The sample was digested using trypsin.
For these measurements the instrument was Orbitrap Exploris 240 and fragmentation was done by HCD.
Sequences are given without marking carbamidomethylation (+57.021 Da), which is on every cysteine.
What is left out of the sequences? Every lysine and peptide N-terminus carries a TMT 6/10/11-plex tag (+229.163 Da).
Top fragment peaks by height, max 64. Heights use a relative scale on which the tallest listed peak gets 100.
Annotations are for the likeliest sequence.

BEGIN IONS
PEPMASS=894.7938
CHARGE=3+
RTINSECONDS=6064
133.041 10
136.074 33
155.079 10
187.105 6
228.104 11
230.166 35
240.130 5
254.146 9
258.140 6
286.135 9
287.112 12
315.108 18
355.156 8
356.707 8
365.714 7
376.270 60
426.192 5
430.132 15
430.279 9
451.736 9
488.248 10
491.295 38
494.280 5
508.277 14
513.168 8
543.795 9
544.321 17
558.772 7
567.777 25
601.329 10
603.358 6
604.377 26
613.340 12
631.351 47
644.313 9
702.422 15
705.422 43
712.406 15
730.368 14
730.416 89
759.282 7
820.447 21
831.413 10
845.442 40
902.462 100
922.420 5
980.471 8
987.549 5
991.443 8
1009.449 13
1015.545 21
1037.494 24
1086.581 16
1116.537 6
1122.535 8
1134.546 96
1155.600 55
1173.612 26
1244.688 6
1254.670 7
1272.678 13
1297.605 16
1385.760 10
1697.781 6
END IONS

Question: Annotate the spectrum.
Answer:
mz,ion
133.041,immonium C(cam)
136.074,immonium Y
155.079,PG internal
187.105,SV internal
230.166,intact tag
240.130,ASV-H2O internal
258.140,ASV internal
286.135,DGL internal
315.108,PGC internal
376.270,y1
430.132,PGCD internal
430.279,b2
491.295,y2
544.321,b3
558.772,y8-H2O(2+)
567.777,y8(2+)
603.358,a4
604.377,y3
613.340,b4-H2O
631.351,b4
702.422,a5
705.422,y4
712.406,b5-H2O
730.416,b5
820.447,y5
845.442,b6
902.462,b7
980.471,y6
987.549,a8
1015.545,b8
1037.494,y7
1086.581,b9
1116.537,y8-H2O
1134.546,y8
1155.600,b10-H2O
1173.612,b10
1244.688,a11
1254.670,b11-H2O
1272.678,b11
1297.605,y9
1385.760,b12

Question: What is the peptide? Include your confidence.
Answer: {"SINSVDGLASVLYPGCDTLDK": "99%"}

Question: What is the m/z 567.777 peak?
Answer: The peak at m/z 567.777 is assigned to y8(2+), which represents the last 8 residues (PGCDTLDK), charge 2+.

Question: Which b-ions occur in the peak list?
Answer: b2, b3, b4, b5, b6, b7, b8, b9, b10, b11 and b12.

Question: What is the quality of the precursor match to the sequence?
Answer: Theoretical m/z = 894.8069, thus error = -14.6 ppm.